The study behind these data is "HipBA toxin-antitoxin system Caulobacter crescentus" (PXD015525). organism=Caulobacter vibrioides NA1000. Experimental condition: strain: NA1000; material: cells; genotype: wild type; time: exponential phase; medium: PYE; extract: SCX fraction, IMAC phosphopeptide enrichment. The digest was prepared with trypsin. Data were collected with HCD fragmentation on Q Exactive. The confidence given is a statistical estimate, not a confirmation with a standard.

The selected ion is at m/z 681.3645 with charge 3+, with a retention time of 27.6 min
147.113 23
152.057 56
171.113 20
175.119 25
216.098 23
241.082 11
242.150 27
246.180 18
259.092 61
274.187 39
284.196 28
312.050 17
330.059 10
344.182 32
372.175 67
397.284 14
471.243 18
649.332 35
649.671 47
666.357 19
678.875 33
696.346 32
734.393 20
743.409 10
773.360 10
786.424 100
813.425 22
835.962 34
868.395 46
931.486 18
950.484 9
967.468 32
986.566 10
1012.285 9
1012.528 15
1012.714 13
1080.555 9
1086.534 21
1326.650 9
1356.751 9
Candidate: (+27.99)-TELVSQLQEGEIREGVVK - 40%; something else - 60%
Precursor neutral mass: 2041.072 Da
Assigned peaks: 147.113 -> y1 | 216.098 -> internal-SQ | 241.082 -> b2-18 | 242.150 -> internal-QL | 246.180 -> y2 | 259.092 -> b2 | 344.182 -> a3 | 372.175 -> b3 | 471.243 -> b4 | 678.875 -> y12^2 | 734.393 -> y13-17^2 | 786.424 -> y14^2 | 835.962 -> y15^2 | 986.566 -> y9 | 1356.751 -> y12